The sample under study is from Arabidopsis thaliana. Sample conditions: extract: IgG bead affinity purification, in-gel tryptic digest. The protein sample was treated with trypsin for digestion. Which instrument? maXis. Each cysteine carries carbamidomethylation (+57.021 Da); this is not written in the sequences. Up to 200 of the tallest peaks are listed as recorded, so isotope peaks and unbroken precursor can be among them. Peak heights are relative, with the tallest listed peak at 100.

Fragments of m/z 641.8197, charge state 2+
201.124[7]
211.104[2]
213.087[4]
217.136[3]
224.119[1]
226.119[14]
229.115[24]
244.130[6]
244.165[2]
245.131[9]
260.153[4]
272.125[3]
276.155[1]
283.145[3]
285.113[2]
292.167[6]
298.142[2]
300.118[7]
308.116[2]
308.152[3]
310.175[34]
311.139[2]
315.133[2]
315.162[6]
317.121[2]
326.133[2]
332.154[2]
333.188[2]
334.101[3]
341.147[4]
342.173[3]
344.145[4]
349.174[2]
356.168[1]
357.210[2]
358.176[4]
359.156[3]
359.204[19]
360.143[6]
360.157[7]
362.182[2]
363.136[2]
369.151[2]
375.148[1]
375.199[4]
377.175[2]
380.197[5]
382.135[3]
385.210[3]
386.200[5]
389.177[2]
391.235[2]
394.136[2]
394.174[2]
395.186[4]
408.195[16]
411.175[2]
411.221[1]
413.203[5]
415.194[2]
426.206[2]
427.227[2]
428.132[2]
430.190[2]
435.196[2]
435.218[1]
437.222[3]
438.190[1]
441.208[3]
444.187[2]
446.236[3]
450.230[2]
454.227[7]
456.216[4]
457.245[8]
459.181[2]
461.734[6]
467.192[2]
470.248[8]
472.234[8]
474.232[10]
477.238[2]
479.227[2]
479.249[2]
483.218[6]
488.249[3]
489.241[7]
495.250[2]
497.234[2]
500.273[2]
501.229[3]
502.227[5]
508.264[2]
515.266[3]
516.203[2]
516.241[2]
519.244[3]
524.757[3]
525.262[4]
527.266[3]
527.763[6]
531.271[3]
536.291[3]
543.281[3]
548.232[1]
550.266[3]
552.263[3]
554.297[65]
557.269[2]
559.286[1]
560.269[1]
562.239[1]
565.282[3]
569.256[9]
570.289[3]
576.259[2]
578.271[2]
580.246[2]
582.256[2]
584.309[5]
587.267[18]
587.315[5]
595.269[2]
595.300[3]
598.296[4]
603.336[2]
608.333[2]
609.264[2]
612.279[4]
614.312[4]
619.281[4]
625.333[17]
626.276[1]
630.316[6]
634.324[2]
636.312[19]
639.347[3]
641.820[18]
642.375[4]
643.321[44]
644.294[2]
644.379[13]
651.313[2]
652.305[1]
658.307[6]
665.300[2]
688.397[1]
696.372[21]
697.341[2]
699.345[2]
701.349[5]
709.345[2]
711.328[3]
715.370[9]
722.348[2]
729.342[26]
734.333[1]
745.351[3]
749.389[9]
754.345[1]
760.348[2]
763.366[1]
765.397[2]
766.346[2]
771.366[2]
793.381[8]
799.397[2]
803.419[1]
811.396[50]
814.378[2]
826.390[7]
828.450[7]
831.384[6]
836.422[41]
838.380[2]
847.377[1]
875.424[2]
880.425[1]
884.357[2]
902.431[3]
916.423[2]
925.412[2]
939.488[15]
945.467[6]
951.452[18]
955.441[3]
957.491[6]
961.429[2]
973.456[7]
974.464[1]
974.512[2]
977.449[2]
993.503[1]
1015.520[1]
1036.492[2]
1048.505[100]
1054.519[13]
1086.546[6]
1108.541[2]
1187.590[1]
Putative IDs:
* DLDKDAAPFYK, very high
Modifications: none | Calculated monoisotopic mass: 1281.6241 Da | Bond coverage: 9 of 10 | Order not shown by the fragments: Y10-K11
Matched peaks:
201.124	a2
211.104	b2-H2O
229.115	b2
244.130	int(DK)
283.145	int(FY-CO)
292.167	y2-H2O
310.175	y2
311.139	int(FY)
326.133	b3-H2O
344.145	b3
356.168	b7-H2O 2+
357.210	int(LDK)
359.156	int(DKD)
386.200	int(KDAA)
408.195	int(PFY)
430.190	int(DKDA)
454.227	b4-H2O
457.245	y3
461.734	y8-NH3 2+
470.248	y8 2+
472.234	b4
479.227	int(APFY)
519.244	y9-NH3 2+
527.763	y9 2+
554.297	y4
569.256	b5-H2O
584.309	y10 2+
587.267	b5
625.333	y5
641.820	parent 2+
658.307	b6
696.372	y6
701.349	a7
711.328	b7-H2O
729.342	b7
793.381	y7-H2O
811.396	y7
826.390	b8
939.488	y8
945.467	a9
955.441	b9-H2O
973.456	b9
974.464	b9 isotope
1036.492	y9-H2O
1054.519	y9